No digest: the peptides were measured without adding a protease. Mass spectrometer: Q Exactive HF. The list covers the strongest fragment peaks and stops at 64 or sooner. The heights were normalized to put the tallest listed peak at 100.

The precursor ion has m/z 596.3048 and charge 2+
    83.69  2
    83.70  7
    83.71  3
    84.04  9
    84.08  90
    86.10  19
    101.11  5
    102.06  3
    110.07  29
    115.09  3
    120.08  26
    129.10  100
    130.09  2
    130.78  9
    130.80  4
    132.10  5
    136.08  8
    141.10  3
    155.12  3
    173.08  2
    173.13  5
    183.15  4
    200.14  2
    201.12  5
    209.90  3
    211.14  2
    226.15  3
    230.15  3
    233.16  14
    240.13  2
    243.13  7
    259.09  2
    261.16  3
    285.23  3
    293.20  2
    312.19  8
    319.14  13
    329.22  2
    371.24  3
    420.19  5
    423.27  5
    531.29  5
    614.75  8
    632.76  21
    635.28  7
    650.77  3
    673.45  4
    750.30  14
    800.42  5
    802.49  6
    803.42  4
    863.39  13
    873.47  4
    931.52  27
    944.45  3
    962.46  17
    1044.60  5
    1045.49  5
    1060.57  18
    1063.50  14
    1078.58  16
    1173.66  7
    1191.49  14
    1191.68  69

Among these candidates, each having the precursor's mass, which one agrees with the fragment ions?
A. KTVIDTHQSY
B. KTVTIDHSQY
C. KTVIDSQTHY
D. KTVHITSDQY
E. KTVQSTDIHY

C
b and y ion matches: 7 for A, 5 for B, 10 for C, 5 for D and 7 for E.

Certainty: confident, 99%
Peaks accounted for:
- 84.04: imm(Q-NH3)
- 84.08: imm(K-NH3)
- 86.10: imm(L/I)
- 101.11: a_1
- 110.07: imm(H)
- 136.08: imm(Y)
- 230.15: b_2
- 312.19: b_3-NH3
- 319.14: y_2
- 329.22: b_3
- 420.19: y_3
- 635.28: y_5
- 750.30: y_6
- 863.39: y_7
- 873.47: b_8
- 944.45: y_8-H2O
- 962.46: y_8
- 1045.49: y_9-H2O
- 1063.50: y_9